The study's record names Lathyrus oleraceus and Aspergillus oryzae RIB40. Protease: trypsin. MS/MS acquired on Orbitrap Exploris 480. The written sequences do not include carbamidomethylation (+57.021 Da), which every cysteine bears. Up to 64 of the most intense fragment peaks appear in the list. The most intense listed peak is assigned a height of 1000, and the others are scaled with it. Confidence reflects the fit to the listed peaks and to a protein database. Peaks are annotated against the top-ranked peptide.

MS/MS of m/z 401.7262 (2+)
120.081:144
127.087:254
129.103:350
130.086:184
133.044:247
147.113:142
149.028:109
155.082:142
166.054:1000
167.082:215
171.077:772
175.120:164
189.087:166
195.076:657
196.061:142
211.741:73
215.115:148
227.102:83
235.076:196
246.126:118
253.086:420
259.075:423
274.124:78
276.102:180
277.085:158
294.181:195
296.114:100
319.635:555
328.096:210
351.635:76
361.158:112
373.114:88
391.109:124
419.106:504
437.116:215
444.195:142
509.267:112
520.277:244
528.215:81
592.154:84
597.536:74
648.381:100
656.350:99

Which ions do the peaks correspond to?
{"147.11": "y1", "294.18": "y2", "520.28": "y4", "648.38": "y5", "155.08": "b2", "509.27": "b5", "656.35": "b6", "129.10": "y1-H2O", "130.09": "y1-NH3", "127.09": "a2", "120.08": "immonium F"}

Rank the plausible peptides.
GPKPEFK (very likely, 90%)

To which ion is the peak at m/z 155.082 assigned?
The ion b2 gives the peak at m/z 155.082; it corresponds to the first 2 residues (GP), charge 1+.

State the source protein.
Extracellular metalloproteinase NpI (NpI, Q2U1G7, Aspergillus oryzae), residues 546 to 552.

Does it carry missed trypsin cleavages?
No missed cleavages.

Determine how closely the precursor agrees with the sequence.
The deviation from the calculated m/z of 401.7265 is -0.8 ppm.